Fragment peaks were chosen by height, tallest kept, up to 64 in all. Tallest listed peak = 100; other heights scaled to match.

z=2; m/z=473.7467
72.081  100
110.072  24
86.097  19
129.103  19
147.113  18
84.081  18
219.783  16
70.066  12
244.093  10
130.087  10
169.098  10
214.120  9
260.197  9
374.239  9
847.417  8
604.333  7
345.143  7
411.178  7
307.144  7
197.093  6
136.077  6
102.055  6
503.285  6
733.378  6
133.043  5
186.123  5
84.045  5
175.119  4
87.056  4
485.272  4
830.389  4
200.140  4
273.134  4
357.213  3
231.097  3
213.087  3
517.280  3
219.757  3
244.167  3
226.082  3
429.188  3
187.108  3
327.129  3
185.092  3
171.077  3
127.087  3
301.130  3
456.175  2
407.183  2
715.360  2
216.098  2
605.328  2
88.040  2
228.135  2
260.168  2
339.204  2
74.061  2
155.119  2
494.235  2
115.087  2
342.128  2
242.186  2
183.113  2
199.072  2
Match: VNETENLK 0.99
Modifications: none
Molecular formula: C39H67N11O16
Theoretical neutral mass: 945.4767 Da
Bonds covered: 7 of 7
Source protein: Manganese resistance protein MNR2 (MNR2, P35724)
Residues: 341-348
Organism: Saccharomyces cerevisiae
Neutral mass: 945.479 Da
Order not shown by the fragments: none
Ions assigned:
72.081: imm(V)
86.097: imm(L/I)
129.103: y1-H2O
147.113: y1
84.081: imm(K-NH3)
244.093: int NE
130.087: y1-NH3
214.120: b2
260.197: y2
374.239: y3
847.417: y7
604.333: y5
345.143: int NET
197.093: b2-NH3
102.055: imm(E)
503.285: y4
733.378: y6
186.123: a2
84.045: imm(E-H2O)
87.056: imm(N)
485.272: y4-H2O
830.389: y7-NH3
200.140: int NL-CO
357.213: y3-NH3
231.097: int ET
213.087: int ET-H2O
226.082: int NE-H2O
327.129: int NET-H2O
715.360: y6-H2O
216.098: int NE-CO
228.135: int NL
74.061: imm(T)
242.186: y2-H2O

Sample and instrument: Taxonomy: Saccharomyces cerevisiae. Sample details: strain: BY4741; material: anti-HA immunoprecipitate of cell lysate; genotype: rub1 deletion expressing HA-tagged P. falciparum NEDD8; treatment: anti-HA immunoprecipitation; medium: YPD; extract: in-gel tryptic digest. Enzyme: trypsin. Peptides were fragmented with HCD and the spectra were recorded on Q Exactive HF.